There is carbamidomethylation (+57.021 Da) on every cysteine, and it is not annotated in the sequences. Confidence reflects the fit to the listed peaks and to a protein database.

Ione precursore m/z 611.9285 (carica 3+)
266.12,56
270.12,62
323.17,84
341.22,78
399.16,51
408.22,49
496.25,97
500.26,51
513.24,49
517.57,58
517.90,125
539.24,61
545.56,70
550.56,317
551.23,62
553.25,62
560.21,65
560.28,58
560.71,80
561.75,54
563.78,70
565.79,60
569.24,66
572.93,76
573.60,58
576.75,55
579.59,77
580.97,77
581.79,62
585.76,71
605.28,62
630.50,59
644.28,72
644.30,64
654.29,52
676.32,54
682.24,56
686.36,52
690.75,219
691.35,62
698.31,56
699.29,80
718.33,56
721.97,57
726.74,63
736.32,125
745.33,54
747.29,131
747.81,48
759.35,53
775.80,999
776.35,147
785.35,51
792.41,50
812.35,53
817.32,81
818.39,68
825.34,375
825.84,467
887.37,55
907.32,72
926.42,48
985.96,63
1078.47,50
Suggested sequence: ALVGICTGHS(+79.97)NPGEDAR (0.95); alternatively ALVGICT(+79.97)GHSNPGEDAR (0.05)
The fragments leave the site open.
PTMs: phosphorylation on S10
Chemical formula: C71H117N24O29PS
Monoisotopic mass: 1832.7877 Da
Precursor mass error: -13.1 ppm
Explained intensity: 52%
Source protein: Raftlin (RFTN1, Q14699)
Protein positions: 546-562
Measured neutral mass: 1832.764 Da
Residues whose order the peaks leave open: A1-L2, C6-T7, G8-N11, G13-R17
Peaks accounted for (best match): 341.22 (b4) | 550.56 (y15^3+) | 560.21 (y10^2+) | 560.71 (y10^2+ iso1) | 561.75 (y11-H3PO4^2+) | 644.28 (b12^2+) | 644.30 (y6) | 682.24 (y12-NH3^2+) | 690.75 (y12^2+) | 698.31 (y13-H3PO4^2+) | 747.29 (y13^2+) | 775.80 (y14^2+) | 776.35 (y15-H3PO4^2+) | 825.34 (y15^2+) | 825.84 (y15^2+ iso1) | 907.32 (y8-H2O)

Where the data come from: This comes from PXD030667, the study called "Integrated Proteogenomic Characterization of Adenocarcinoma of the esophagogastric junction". Origin (species): Homo sapiens. The sample was digested using trypsin. MS/MS acquired on autoflex.